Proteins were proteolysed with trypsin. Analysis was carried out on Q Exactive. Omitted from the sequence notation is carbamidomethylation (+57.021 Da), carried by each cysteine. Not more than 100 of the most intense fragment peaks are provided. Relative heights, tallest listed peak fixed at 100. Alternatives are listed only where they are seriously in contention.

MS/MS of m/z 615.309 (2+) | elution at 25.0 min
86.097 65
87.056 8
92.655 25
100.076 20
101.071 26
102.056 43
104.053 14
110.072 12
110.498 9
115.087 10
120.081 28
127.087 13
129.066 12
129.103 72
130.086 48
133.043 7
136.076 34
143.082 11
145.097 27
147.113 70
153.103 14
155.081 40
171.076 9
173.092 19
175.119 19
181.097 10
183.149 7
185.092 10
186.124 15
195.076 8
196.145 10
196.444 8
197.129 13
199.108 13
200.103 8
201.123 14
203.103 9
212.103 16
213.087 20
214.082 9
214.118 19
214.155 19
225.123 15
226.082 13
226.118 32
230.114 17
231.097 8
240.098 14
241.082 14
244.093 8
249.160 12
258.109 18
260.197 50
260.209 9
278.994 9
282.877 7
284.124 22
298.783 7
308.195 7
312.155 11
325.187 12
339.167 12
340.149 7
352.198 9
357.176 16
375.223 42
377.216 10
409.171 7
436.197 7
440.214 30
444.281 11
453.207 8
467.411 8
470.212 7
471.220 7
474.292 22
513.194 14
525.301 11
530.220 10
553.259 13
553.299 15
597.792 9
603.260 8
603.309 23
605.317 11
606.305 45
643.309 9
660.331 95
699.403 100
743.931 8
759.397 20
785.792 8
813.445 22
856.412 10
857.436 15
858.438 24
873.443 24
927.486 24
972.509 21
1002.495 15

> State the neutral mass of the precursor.
1228.603 Da, the result of (m/z minus 1.00728) times 2.

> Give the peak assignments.
175.119 -> y1+, 377.216 -> y3+, 603.309 -> y5+, 660.331 -> y6+, 759.397 -> y7+, 873.443 -> y8+, 972.509 -> y9+, 258.109 -> b2+, 357.176 -> b3+, 471.220 -> b4+, 643.309 -> y6-NH3+, 856.412 -> y8-NH3+, 240.098 -> b2-H2O+, 241.082 -> b2-NH3+, 339.167 -> b3-H2O+, 340.149 -> b3-NH3+, 453.207 -> b4-H2O+, 553.259 -> b5-NH3+, 101.071 -> a1+, 230.114 -> a2+, 606.305 -> precursor-H2O++, 284.124 -> int GPE, 87.056 -> immonium N, 102.056 -> immonium E

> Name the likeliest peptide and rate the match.
QEVNVGPETTR, probability 0.99

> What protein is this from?
Complement C3-like (LOC115576905, A0A671YCL8), residues 879 to 889; it is shared, with other genes numbering 1.